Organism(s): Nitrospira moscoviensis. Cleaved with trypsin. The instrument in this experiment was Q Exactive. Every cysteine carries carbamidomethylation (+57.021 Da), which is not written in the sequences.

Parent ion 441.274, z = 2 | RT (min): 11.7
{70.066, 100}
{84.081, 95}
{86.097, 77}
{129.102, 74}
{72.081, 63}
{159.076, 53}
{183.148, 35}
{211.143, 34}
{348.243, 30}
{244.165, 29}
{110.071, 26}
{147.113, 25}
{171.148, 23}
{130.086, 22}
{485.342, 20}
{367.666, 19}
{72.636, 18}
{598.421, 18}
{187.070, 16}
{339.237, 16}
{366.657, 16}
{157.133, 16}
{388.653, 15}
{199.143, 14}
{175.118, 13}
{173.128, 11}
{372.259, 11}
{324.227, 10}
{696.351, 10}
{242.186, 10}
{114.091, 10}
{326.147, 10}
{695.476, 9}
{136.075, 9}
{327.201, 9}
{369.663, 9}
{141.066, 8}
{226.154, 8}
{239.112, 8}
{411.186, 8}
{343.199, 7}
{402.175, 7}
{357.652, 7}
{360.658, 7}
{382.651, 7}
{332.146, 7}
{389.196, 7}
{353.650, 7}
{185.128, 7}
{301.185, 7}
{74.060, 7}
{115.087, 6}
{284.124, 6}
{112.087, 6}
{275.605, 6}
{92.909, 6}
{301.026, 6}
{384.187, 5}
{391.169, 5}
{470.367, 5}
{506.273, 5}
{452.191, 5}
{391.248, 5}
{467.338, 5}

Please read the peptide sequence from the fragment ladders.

The precursor's neutral mass is 880.533 Da, given m/z 441.274 and charge 2+.

Take water plus a proton (19.018) as the start and read the y series from the C-terminus:
y1 147.113: +128.095 = K
y2 244.165: +97.052 = P
y3 372.259: +128.094 = K
y4 485.342: +113.083 = L/I
y5 598.421: +113.079 = L/I
y6 695.476: +97.055 = P
End of the y ladder to MH+: 186.06 = a gap that could be W, or A + D, or E + G

b series, N-terminal end first, starting from the mass of a proton (1.007):
b? 187.070: +186.063 = a gap that could be W, or A + D, or E + G
b? 284.124: +97.054 = P

So far the sequence reads (186.063 Da)PLLKPK, with masses in place of the unread parts. L stands for leucine or isoleucine, which have the same mass.

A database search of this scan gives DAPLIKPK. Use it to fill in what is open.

186.063: DA, 186.064 by calculation
Calculated mass 880.538 Da; observed 880.533 Da.

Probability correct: 0.99
Fragment matches: {"70.066": "Imm-P", "84.081": "Imm-K-NH3", "86.097": "Imm-L/I", "129.102": "y1-H2O", "159.076": "a2", "348.243": "y6++", "244.165": "y2", "147.113": "y1", "130.086": "y1-NH3", "485.342": "y4", "598.421": "y5", "187.070": "b2", "339.237": "internal-IKP", "372.259": "y3", "324.227": "internal-PLI", "695.476": "y6", "226.154": "y2-H2O", "284.124": "b3"}